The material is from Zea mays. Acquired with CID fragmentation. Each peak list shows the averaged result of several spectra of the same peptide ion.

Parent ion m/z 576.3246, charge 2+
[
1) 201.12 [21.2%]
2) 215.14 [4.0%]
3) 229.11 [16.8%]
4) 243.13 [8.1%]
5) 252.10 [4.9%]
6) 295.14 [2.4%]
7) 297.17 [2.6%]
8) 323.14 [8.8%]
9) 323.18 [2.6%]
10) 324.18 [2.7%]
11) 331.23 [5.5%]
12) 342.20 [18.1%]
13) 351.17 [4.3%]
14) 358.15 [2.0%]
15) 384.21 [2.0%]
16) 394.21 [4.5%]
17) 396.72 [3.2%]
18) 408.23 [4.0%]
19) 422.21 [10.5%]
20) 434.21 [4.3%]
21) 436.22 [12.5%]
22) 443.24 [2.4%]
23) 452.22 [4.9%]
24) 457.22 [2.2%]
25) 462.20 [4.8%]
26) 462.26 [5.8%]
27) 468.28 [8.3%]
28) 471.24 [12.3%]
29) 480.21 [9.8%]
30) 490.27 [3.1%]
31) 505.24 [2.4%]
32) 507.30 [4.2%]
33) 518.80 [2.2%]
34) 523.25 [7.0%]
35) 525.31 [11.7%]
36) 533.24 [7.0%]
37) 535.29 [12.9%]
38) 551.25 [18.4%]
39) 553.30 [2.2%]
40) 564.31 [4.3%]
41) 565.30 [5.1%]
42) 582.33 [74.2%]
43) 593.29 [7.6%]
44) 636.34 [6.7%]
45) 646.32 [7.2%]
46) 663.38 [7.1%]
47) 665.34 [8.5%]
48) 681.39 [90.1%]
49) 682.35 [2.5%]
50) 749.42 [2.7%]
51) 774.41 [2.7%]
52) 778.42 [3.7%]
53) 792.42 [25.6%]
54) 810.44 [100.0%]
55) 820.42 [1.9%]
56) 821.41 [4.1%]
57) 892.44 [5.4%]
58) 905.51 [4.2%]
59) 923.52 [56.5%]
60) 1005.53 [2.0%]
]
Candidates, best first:
#1 DLLEVGGHALK, 0.99
Monoisotopic mass: 1150.6346 Da | Intensity explained: 74% | Order not shown by the fragments: none
Fragment ions: a2 at 201.12, int(LE-CO) at 215.14, b2 at 229.11, int(LE) at 243.13, int(GGH) at 252.10, int(GGHA) at 323.14, b3-H2O at 324.18, y3 at 331.23, b3 at 342.20, int(VGGH) at 351.17, y8-H2O(2+) at 396.72, a4 at 443.24, y9(2+) at 462.26, y4 at 468.28, b4 at 471.24, y10(2+) at 518.80, y5 at 525.31, y6-NH3 at 565.30, y6 at 582.33, y7 at 681.39, y8-H2O at 792.42, y8 at 810.44, b8 at 821.41, b9 at 892.44, y9-H2O at 905.51, y9 at 923.52, b10 at 1005.53